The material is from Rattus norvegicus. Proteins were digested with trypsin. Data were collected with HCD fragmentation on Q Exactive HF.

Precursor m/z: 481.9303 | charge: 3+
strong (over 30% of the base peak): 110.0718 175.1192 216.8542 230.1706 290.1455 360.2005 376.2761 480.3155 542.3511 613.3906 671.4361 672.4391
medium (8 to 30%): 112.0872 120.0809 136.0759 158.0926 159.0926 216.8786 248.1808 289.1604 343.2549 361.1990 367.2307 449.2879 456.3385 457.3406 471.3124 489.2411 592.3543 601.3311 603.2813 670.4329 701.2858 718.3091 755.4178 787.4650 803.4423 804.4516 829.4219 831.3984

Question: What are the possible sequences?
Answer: (tmt)-LQAALDNEAGGR
Reliability: near certain, 99%

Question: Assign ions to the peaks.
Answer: 175.1192 = y1 +R, 289.1604 = y3 +GG, 360.2005 = y4 +A, 489.2411 = y5 +E, 603.2813 = y6 +N, 718.3091 = y7 +D, 831.3984 = y8 +L, 343.2549 = b1 +(tmt)-L, 471.3124 = b2 +Q, 542.3511 = b3 +A, 613.3906 = b4 +A, 158.0926 = y1-NH3, 701.2858 = y7-NH3, 112.0872 = Imm-R-NH3, 230.1706 = intact tag

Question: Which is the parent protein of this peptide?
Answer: Heterogeneous nuclear ribonucleoprotein U (Hnrnpu, Q6IMY8), residues 38 to 49.

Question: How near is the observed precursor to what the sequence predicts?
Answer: Expected m/z 481.9300; deviation +0.7 ppm.

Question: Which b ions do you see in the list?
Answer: b1, b2, b3 and b4.